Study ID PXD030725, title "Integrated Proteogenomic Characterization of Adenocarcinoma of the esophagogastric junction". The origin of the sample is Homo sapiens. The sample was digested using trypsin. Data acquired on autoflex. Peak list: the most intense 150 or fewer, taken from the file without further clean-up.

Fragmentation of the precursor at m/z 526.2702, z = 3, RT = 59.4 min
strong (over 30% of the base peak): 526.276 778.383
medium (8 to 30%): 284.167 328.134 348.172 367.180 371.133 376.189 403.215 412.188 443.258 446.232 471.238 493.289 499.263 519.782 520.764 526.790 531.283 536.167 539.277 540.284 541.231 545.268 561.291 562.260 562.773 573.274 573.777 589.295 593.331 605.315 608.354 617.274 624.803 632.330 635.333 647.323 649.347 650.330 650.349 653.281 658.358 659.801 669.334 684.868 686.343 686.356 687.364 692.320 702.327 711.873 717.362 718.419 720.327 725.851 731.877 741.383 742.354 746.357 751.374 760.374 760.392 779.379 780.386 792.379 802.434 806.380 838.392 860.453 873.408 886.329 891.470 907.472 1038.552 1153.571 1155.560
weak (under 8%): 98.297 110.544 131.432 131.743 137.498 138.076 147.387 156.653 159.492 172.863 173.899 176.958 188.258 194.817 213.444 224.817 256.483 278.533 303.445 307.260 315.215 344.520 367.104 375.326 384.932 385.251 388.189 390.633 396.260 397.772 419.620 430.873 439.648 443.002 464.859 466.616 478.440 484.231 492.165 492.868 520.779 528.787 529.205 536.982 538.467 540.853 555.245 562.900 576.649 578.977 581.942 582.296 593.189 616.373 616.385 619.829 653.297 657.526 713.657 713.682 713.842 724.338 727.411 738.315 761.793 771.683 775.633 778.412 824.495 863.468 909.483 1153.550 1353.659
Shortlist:
1. PGGVLDFLEEVHHK [98%]
Mods: none
Calculated mass: 1575.8045 Da
Precursor error: -10.0 ppm
Intensity explained: 30%
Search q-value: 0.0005
Measured neutral mass: 1575.789 Da
Order not fixed by the main ion series: P1-G2, G3-L5, E10-H12, H13-K14
Explained peaks:
284.167	y_2
376.189	int(LDF)
446.232	y_7++
519.782	y_8++
526.276	p+++
539.277	b_6
540.284	b_6 isotope
647.323	b_12++
649.347	y_5
658.358	a_7
686.356	b_7
687.364	b_7 isotope
711.873	y_12++
731.877	y_13-NH3++
760.374	y_6-H2O
778.383	y_6
779.379	y_6 isotope
891.470	y_7
1038.552	y_8
1153.571	y_9